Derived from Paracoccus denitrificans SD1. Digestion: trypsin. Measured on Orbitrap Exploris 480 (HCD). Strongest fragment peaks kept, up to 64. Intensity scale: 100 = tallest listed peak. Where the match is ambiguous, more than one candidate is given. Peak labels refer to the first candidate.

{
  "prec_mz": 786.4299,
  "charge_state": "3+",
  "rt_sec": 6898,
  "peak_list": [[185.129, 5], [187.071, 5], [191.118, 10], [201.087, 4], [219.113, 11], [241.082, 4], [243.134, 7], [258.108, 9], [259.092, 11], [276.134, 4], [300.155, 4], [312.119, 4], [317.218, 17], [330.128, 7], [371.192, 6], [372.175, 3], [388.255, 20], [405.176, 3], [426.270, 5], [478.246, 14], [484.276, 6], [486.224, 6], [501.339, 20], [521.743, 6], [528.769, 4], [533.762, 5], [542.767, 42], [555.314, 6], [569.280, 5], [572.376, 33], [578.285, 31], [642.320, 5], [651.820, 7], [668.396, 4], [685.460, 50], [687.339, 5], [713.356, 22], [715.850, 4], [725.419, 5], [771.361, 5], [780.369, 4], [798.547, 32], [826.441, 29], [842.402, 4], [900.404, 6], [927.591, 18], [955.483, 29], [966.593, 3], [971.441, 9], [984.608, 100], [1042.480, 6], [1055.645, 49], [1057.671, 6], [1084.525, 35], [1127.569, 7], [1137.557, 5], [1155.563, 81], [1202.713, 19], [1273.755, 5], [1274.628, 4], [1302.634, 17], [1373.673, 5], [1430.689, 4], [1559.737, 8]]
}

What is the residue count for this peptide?
22 residues long.

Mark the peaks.
185.129 is b2; 187.071 is int GE; 191.118 is int AF-CO; 201.087 is int EA; 219.113 is int AF; 241.082 is int EE-H2O; 243.134 is int EI; 258.108 is int AGE; 259.092 is int EE; 276.134 is int FAG; 300.155 is int GEI; 312.119 is int EEA-H2O; 317.218 is y3; 330.128 is int EEA; 371.192 is int AGEI; 372.175 is int EEI; 388.255 is y4; 405.176 is int FAGE; 478.246 is b8++; 501.339 is y5; 533.762 is b9-H2O++; 542.767 is b9++; 569.280 is b10-H2O++; 572.376 is y6; 578.285 is b10++; 651.820 is b11++; 685.460 is y7; 687.339 is b12++; 713.356 is b6; 715.850 is b13++; 771.361 is b14-H2O++; 780.369 is b14++; 798.547 is y8; 826.441 is b7; 927.591 is y9; 955.483 is b8; 966.593 is y10-H2O; 984.608 is y10; 1055.645 is y11; 1084.525 is b9; 1127.569 is a10; 1137.557 is b10-H2O; 1155.563 is b10; 1202.713 is y12; 1273.755 is y13; 1274.628 is a11; 1302.634 is b11; 1373.673 is b12; 1430.689 is b13; 1559.737 is b14

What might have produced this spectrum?
AINREEIEEAFAGEIIALAGLK
Est. probability: 0.99

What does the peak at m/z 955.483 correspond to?
That's b8 at m/z 955.483, in other words the first 8 residues (AINREEIE), charge 1+.